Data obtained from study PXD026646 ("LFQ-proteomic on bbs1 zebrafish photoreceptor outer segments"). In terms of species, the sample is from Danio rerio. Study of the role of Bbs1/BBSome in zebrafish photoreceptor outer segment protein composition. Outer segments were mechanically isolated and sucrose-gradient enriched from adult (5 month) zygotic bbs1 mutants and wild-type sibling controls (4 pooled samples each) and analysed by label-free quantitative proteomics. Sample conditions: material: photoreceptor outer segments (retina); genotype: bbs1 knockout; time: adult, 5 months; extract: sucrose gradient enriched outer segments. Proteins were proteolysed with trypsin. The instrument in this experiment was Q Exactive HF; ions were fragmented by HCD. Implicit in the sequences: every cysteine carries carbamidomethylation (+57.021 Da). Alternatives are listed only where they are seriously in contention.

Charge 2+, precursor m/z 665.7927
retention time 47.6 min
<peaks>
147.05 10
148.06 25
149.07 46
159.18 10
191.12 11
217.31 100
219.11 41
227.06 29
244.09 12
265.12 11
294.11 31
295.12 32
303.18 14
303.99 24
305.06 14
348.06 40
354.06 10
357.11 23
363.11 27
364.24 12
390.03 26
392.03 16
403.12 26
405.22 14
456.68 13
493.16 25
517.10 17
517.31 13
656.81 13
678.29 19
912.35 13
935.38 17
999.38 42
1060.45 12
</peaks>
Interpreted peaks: 303.18 (y2); 678.29 (y5); 912.35 (y7); 456.68 (y7^2); 999.38 (y8); 219.11 (b2); 191.12 (a2)
Candidate: FALSSM(+15.99)DMEQR (probable, 95%)
PTMs: oxidation on M6
Formula: C54H87N15O20S2
Matched intensity: 19%
Bond coverage: 5 of 10
Protein: glutaminase (glsa, Q1LWI2)
Observed mass: 1329.571 Da
Stretches of unproven order: F1-A2, S5-M6, D7-E9, Q10-R11